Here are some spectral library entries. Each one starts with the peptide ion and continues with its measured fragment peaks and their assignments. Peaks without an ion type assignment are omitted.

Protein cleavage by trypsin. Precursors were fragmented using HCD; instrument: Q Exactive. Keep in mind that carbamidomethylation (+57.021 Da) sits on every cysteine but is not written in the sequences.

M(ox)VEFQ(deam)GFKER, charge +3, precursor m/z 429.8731
102.055;0.45 imm. E
112.087;0.04 imm. R-NH3
120.081;1.00 imm. F
175.119;0.30 y(1)
183.113;0.11 b(2)-CH4SO
208.119;0.06 y(3)-NH3^2+
216.632;0.06 y(3)^2+
219.116;0.29 a(2)
290.166;0.07 y(4)^2+
304.161;0.23 y(2)
312.155;0.05 b(3)-CH4SO
318.676;0.24 y(5)^2+
374.192;0.13 y(6)-H2O^2+
383.197;0.06 y(6)^2+
408.540;0.30 precursor-CH4SO^3+
424.198;0.06 precursor-NH3^3+
432.256;0.30 y(3)
456.732;0.13 y(7)^2+
459.223;0.04 b(4)-CH4SO
512.248;0.25 y(8)-H2O^2+
521.254;0.11 y(8)^2+
579.324;0.09 y(4)
636.346;0.33 y(5)
645.287;0.05 b(6)-CH4SO
747.374;0.04 y(6)-H2O
765.388;0.14 y(6)
912.455;0.09 y(7)
How sure: confident, 99%